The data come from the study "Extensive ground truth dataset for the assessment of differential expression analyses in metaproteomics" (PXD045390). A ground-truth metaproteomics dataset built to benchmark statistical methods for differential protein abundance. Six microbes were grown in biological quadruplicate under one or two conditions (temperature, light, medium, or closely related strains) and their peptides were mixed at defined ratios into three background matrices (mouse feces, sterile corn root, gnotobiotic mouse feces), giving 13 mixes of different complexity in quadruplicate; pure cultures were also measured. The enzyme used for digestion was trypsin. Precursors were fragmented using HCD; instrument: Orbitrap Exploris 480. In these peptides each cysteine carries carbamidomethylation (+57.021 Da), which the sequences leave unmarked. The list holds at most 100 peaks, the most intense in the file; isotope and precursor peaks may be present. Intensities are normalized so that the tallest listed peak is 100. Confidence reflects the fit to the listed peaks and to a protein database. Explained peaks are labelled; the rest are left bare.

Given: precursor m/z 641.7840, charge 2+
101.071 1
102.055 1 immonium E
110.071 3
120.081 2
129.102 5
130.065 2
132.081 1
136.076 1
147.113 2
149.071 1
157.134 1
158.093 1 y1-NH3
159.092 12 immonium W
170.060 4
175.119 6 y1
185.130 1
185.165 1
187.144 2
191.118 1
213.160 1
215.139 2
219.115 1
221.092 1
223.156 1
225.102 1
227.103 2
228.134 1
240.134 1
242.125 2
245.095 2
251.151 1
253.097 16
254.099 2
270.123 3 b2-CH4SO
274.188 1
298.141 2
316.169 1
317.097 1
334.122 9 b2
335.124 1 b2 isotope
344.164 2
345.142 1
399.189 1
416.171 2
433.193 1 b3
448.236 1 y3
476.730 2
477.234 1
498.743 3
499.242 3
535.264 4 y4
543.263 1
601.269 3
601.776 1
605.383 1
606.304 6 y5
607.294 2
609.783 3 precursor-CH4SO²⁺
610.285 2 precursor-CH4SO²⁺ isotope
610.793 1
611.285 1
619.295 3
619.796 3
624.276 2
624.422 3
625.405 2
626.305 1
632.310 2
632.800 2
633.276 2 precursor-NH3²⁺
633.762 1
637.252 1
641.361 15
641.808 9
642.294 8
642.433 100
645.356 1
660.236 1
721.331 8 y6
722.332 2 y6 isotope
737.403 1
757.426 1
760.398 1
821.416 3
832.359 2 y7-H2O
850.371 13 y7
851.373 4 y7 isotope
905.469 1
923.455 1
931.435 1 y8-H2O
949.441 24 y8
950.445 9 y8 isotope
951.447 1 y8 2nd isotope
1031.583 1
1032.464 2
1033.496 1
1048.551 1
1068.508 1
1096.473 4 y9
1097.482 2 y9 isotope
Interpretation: WM(+15.99)VEDASCLR
Probability: 99%
Lower-ranked matches: none close
Molecular formula: C53H83N15O18S2; Theoretical neutral mass: 1281.5482 Da; Explained intensity: 32%; Bonds covered: 8 of 9; Residues the ladder does not order: C8-L9